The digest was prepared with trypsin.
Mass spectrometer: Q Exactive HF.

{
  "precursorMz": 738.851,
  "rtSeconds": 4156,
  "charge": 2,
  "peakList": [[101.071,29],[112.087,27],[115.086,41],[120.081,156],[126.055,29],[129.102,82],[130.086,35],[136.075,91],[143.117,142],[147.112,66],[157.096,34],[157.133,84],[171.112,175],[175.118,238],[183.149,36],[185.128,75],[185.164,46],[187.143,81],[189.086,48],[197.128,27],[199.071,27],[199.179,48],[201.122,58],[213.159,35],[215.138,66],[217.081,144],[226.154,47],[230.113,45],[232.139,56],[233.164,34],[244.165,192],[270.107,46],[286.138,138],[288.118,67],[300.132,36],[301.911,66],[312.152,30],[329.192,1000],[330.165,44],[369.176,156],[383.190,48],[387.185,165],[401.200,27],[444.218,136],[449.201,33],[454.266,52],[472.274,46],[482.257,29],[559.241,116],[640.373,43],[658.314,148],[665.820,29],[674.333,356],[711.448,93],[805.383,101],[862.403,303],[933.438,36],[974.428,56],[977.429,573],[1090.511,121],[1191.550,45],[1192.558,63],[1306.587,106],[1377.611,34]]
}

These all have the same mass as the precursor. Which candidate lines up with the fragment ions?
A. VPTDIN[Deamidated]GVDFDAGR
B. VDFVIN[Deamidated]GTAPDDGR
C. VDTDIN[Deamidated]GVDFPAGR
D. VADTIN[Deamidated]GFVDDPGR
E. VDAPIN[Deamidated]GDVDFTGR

D, peptide VADTIN[Deamidated]GFVDDPGR. The b and y ion matches total 4 for A, 4 for B, 4 for C, 16 for D and 6 for E.

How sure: confident, 99%
What each peak is: 329.19 = y3 | 977.43 = y9 | 862.40 = y8 | 175.12 = y1 | 171.11 = b2 | 387.19 = b4 | 369.18 = b4-H2O | 120.08 = imm(F) | 658.31 = y6 | 217.08 = int(DT) | 143.12 = a2 | 286.14 = b3 | 444.22 = y4 | 1090.51 = y10 | 559.24 = y5 | 1306.59 = y12 | 805.38 = y7 | 187.14 = int(TI-CO) | 288.12 = int(ADT) | 215.14 = int(TI) | 1192.56 = y11 isotope | 232.14 = y2 | 189.09 = int(DT-CO) | 270.11 = int(DPG) | 1191.55 = y11 | 330.17 = int(DTI) | 1377.61 = y13 | 312.15 = int(DTI-H2O) | 482.26 = b5-H2O | 112.09 = imm(R-NH3) | 401.20 = int(ADTI) | 197.13 = int(TI-H2O) | 199.07 = int(DT-H2O)